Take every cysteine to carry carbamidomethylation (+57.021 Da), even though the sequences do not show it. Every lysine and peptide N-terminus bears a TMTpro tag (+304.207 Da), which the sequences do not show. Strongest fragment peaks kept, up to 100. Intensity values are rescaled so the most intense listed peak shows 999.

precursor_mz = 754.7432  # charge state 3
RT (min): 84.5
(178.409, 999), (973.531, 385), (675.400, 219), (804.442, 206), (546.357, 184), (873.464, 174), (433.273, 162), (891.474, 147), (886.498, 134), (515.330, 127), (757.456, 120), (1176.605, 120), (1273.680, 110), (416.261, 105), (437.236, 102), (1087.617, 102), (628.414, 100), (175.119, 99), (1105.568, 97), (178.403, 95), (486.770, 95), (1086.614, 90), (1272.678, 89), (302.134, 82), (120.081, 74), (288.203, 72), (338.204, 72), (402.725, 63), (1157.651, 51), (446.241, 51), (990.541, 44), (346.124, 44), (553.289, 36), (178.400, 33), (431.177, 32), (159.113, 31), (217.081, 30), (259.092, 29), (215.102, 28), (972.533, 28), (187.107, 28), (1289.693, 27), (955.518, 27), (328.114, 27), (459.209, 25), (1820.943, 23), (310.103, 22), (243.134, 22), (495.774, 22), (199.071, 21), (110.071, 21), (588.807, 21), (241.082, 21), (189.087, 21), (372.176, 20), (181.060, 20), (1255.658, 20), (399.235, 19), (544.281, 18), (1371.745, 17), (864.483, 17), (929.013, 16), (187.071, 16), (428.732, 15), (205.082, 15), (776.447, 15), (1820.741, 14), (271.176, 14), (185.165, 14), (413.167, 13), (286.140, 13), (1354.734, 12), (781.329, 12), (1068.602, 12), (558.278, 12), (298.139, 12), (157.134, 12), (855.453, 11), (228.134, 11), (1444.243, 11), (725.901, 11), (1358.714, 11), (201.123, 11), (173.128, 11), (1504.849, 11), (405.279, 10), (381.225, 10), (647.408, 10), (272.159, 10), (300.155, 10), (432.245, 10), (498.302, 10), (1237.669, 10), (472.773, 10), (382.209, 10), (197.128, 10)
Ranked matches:
- QLEESVDALSEELVQLR (99%)
Modified residues: only the fixed ones; Chemical formula: C91[13C]7H165N23[15N]2O35; Calculated mass: 2261.2075 Da; Bond coverage: 16 of 16; Organism: Homo sapiens
Peaks accounted for: y1 (175.119), y2 (288.203), y3 (416.261), y4 (515.330), y5 (628.414), y6 (757.456), y7 (886.498), y8 (973.531), y9 (1086.614), y10 (1157.651), y11 (1272.678), y12 (1371.745), b1 (433.273), b2 (546.357), b3 (675.400), b4 (804.442), b5 (891.474), b6 (990.541), b7 (1105.568), b8 (1176.605), b9 (1289.693), y2-NH3 (271.176), y3-NH3 (399.235), y4-NH3 (498.302), y8-H2O (955.518), y9-H2O (1068.602), y11-NH3 (1255.658), b5-H2O (873.464), b6-H2O (972.533), b10-H2O (1358.714), a1 (405.279), a3 (647.408), a4 (776.447), SV-CO internal (159.113), LS-CO internal (173.128), DA internal (187.071), SV internal (187.107), ES-CO internal (189.087), ES-H2O internal (199.071), LS internal (201.123), VD internal (215.102), ES internal (217.081), VQ internal (228.134), EE-H2O internal (241.082), LE internal (243.134), EE internal (259.092), ALS internal (272.159), VDA internal (286.140), DAL internal (300.155), SVD internal (302.134), EES-H2O internal (328.114), EES internal (346.124), LEE internal (372.176), ESVD internal (431.177), LEES internal (459.209), y9 isotope (1087.617), y11 isotope (1273.680)

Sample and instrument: The sample analysed here came from Homo sapiens. Sample conditions: strain: HCT116; material: cell lysate; extract: soluble fraction after 48-58 °C heat gradient; multiplexed treatments: water control, O-acetyl-ADP-ribose, ADP-ribose, nicotinamide, NAD, AMP (1 mM each). The digestion used trypsin. Setup: Orbitrap Fusion Lumos, HCD.